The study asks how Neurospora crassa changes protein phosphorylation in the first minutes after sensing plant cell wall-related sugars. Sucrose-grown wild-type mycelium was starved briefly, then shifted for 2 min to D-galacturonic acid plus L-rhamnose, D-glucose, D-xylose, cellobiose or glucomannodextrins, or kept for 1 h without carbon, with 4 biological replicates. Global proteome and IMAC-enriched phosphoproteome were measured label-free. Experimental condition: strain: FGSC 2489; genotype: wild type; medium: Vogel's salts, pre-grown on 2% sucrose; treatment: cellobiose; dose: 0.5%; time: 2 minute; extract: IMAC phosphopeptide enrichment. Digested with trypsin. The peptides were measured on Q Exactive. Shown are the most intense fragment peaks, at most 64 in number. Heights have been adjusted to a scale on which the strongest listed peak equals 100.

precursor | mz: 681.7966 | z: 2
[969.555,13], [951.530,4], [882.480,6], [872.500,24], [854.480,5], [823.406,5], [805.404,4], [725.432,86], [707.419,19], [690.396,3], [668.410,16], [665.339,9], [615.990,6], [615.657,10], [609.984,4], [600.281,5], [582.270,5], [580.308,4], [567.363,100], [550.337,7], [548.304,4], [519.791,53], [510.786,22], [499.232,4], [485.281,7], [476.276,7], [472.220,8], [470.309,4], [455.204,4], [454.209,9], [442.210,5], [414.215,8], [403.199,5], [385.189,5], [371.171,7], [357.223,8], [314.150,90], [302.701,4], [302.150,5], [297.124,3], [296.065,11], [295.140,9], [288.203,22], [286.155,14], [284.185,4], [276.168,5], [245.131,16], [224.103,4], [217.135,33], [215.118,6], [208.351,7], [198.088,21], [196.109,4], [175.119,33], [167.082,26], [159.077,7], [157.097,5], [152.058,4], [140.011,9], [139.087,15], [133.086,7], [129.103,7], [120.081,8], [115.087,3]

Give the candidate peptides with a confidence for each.
AGS(ph)PFGTPLS(ph)IR
How sure: 99%

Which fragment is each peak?
120.081  F immonium
159.077  internal GT
175.119  y1
198.088  b3-H3PO4
217.135  internal PF-CO
245.131  internal PF
288.203  y2
295.140  b4-H3PO4
296.065  b3
302.150  internal PFG
357.223  y3-H3PO4
403.199  y7-H2O 2+
442.210  b5-H3PO4
455.204  y3
470.309  y4-H3PO4
485.281  y9-H3PO4 2+
499.232  b6-H3PO4
567.363  y5-H3PO4
600.281  b7-H3PO4
665.339  y5
668.410  y6-H3PO4
725.432  y7-H3PO4
805.404  y7-H2O
823.406  y7
872.500  y8-H3PO4
969.555  y9-H3PO4